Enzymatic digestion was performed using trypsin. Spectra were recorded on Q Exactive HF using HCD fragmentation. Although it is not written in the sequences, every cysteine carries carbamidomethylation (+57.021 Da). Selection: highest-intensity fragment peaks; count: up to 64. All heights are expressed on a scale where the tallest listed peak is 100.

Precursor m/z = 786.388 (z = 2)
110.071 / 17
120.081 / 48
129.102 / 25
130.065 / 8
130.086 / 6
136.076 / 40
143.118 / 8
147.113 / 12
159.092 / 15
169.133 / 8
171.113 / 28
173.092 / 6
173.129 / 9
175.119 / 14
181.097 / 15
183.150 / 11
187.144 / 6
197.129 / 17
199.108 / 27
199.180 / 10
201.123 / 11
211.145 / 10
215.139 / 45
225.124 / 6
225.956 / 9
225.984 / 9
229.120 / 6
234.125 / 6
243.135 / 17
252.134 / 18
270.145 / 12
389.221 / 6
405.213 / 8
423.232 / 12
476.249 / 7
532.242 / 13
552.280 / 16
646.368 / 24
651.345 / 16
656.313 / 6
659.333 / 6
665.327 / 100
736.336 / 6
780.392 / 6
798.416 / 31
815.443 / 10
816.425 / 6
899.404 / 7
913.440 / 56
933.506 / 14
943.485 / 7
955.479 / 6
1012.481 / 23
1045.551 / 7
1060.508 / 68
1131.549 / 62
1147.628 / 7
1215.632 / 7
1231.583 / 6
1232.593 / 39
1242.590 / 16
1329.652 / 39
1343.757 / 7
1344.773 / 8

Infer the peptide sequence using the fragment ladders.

The precursor m/z of 786.388 at charge 2+ translates to a neutral mass of 1570.761 Da.

y-ion ladder, read starting at the C-terminus, from H2O plus a proton (19.018):
y1 175.119: +156.101 = R
y3 423.232: +248.113 = a gap that could be F + T
y4 552.280: +129.048 = E
y5 651.345: +99.065 = V
y6 798.416: +147.071 = F
y7 913.440: +115.024 = D
y8 1060.508: +147.068 = F
y9 1131.549: +71.041 = A
y10 1232.593: +101.044 = T
y11 1329.652: +97.059 = P
From: last y ion; to: whole peptide (MH+); difference: 242.12 = a gap that could be E + L/I, or N + Q

b ladder, starting at 1.007 for a proton, read from the N-terminus:
b2 243.135: +242.128 = a gap that could be E + L/I, or K + N
b ion 659.333: +416.198 = a stretch of undetermined residues

These steps get as far as (242.128 Da)PTAFDFVE(248.113 Da)R, leaving the gaps open.

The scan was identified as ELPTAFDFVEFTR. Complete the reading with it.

242.128 Da is EL, whose residues add up to 242.127.
248.113 Da is FT, whose residues add up to 248.116.
The peptide's calculated mass is 1570.767 Da.

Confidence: 99%
Annotation: Imm-F = 120.08 | int. PT-CO = 171.11 | int. TA = 173.09 | y1 = 175.12 | int. PT-H2O = 181.10 | int. LP-CO = 183.15 | int. PT = 199.11 | int. VE-CO = 201.12 | int. LP = 211.15 | a2 = 215.14 | b2-H2O = 225.12 | int. VE = 229.12 | b2 = 243.14 | int. PTA-H2O = 252.13 | int. PTA = 270.15 | y3 = 423.23 | int. PTAFD = 532.24 | y4 = 552.28 | y5 = 651.35 | y11-H2O 2+ = 656.31 | b6 = 659.33 | y11 2+ = 665.33 | y6 = 798.42 | y7 = 913.44 | y8 = 1060.51 | y9 = 1131.55 | y10 = 1232.59 | y11 = 1329.65